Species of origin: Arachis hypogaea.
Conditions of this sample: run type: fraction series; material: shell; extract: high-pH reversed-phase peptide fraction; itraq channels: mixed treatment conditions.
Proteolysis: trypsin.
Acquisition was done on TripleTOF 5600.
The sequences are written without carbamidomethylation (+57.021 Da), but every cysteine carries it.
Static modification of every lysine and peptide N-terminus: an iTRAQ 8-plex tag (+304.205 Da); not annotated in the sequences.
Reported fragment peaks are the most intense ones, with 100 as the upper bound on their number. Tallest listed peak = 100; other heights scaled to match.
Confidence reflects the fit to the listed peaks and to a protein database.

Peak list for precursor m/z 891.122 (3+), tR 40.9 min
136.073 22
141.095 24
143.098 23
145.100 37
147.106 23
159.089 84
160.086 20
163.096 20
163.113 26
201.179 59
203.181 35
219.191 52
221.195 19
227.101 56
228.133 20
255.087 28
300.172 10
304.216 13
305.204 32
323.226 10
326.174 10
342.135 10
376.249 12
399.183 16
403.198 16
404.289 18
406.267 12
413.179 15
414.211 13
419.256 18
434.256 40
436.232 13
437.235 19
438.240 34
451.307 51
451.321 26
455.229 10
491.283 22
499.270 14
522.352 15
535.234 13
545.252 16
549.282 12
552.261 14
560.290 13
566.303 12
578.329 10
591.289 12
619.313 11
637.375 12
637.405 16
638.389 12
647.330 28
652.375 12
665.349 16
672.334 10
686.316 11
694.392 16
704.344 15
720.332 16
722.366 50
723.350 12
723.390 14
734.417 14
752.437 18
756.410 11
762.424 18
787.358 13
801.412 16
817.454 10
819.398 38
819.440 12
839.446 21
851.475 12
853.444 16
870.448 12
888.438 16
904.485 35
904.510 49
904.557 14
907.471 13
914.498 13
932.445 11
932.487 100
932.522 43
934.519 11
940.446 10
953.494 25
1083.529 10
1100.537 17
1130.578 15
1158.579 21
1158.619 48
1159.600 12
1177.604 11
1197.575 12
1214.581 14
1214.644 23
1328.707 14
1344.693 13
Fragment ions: 159.089 [W immonium] | 406.267 [a1] | 414.211 [int. WLN] | 434.256 [b1] | 451.321 [y1] | 491.283 [b2] | 522.352 [y2] | 560.290 [b3-H2O] | 637.375 [y3] | 647.330 [b4-H2O] | 665.349 [b4] | 704.344 [b5-H2O] | 722.366 [b5] | 801.412 [b6-H2O] | 839.446 [y5] | 904.510 [a7] | 914.498 [b7-H2O] | 932.487 [b7] | 953.494 [y6] | 1083.529 [y7-NH3] | 1100.537 [y7] | 1158.579 [b9] | 1197.575 [y8-NH3] | 1214.581 [y8] | 1344.693 [b10]
Assignment: EGSSGPLPEWLNFNSDDAK
ID confidence: very strong
Alternatives: none in contention
Chemical formula: C104[13C]14H179N29[15N]2O39
Theoretical neutral mass: 2670.3387 Da
Share of listed intensity explained: 31%
Bond coverage: 14 of 18
Observed mass: 2670.344 Da